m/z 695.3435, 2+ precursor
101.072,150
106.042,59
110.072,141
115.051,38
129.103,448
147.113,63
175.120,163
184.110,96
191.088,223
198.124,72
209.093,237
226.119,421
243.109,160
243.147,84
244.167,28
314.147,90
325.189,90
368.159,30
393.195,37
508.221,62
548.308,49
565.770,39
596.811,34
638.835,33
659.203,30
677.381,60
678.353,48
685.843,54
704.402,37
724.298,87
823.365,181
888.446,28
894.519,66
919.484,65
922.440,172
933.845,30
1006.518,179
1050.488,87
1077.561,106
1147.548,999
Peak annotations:
  175.120 y1 +R
  393.195 y3 +MS
  508.221 y4 +D
  724.298 y6 +TD
  823.365 y7 +V
  922.440 y8 +V
  1050.488 y9 +Q
  1147.548 y10 +P
  243.147 b2 +NK
  565.770 y10-17^2+
  226.119 b2-17
  325.189 b6-17^2+
  101.072 imm. Q
Possible identities:
1. NKPQVVTDDMSR (99%)
Mods: none; Error: +0.5 ppm; Share of listed intensity explained: 51%; Bonds covered: 8 of 11; Protein: Acyl-CoA dehydrogenase YdbM (ydbM, A0ABY3ZDR6); Protein positions: 326-337; Taxon: Streptomyces rimosus; Precursor neutral mass: 1388.672 Da

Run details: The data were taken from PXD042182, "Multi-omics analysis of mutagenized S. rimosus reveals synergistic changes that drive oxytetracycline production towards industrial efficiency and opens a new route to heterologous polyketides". The sample analysed here came from Streptomyces rimosus subsp. rimosus. The sample: material: cells. Peptides were produced with trypsin as the protease. Instrument used: Q Exactive HF. Processing: isotope clusters collapsed and converted to charge 1; other peaks left as measured.